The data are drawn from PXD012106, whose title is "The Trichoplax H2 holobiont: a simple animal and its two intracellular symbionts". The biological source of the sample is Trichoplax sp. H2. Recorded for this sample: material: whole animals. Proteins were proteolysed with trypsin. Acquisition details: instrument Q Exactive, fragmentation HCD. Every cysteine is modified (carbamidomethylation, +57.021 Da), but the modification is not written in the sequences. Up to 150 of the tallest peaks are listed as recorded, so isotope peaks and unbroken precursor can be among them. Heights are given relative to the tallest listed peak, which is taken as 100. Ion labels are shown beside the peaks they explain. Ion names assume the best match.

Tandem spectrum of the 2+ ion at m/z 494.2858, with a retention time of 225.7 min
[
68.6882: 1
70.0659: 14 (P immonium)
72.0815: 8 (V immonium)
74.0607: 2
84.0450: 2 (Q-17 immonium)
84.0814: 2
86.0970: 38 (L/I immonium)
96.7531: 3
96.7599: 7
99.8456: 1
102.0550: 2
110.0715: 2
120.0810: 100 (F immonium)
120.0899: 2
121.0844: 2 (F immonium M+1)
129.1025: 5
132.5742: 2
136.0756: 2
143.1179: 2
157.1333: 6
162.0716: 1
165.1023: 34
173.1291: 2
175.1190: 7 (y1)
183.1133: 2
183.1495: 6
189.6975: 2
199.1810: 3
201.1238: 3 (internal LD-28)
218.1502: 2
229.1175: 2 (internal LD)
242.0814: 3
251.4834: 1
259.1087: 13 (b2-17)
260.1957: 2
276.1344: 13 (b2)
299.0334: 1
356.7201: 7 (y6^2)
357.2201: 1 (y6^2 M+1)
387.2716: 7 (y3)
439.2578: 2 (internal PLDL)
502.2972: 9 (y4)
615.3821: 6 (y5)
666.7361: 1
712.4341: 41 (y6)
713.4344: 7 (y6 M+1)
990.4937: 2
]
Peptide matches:
- FQPLDLVR (prob. 99%)
Modified residues: none
Chemical formula: C46H74N12O12
Calculated mass: 986.5549 Da
Explained intensity: 73%
Backbone bonds with an ion: 5 of 7
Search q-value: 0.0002
Stretches of unproven order: F1-Q2, L6-V7